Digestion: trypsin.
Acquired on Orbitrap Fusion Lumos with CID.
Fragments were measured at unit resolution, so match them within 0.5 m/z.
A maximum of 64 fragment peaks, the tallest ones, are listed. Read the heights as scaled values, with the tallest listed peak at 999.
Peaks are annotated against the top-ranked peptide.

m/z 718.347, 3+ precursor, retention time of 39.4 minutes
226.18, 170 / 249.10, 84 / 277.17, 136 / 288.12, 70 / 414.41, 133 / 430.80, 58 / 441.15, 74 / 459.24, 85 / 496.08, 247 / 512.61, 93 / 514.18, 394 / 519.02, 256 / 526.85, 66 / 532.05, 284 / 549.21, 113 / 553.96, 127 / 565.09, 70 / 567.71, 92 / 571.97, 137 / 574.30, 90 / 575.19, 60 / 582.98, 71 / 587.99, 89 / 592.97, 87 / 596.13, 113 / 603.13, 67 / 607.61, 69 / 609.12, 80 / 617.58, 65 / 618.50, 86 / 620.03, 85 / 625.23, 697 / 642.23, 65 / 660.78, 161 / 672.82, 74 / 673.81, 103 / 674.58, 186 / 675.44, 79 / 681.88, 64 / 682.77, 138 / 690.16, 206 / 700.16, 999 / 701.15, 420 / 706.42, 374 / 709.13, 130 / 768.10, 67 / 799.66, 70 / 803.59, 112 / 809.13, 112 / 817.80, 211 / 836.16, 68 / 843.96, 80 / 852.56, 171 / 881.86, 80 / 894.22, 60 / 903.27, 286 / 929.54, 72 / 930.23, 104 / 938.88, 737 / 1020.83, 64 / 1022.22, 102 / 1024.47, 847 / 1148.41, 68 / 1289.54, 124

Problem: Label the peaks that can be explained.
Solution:
  519.02 y4
  709.13 y12++
  903.27 y17++
  938.88 y18++ +A
  1020.83 y19++ +Y
  277.17 b2 +LY
  567.71 b11++
  682.77 b13++ +TE
  817.80 b16++ +NGV
  843.96 y16-H2O++
  673.81 b13-H2O++
  809.13 b16-H2O++
  249.10 a2
  618.50 b12++ or y5

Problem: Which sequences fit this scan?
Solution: LYATGGSSHFLTENGVENTR [firm]

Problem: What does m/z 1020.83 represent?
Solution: You are looking at y19++ at m/z 1020.83, which corresponds to the last 19 residues (YATGGSSHFLTENGVENTR), charge 2+.

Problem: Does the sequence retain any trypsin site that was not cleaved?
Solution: No.

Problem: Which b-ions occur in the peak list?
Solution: b2, b11, b13 and b16.

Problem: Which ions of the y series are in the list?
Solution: y4, y12, y17, y18 and y19.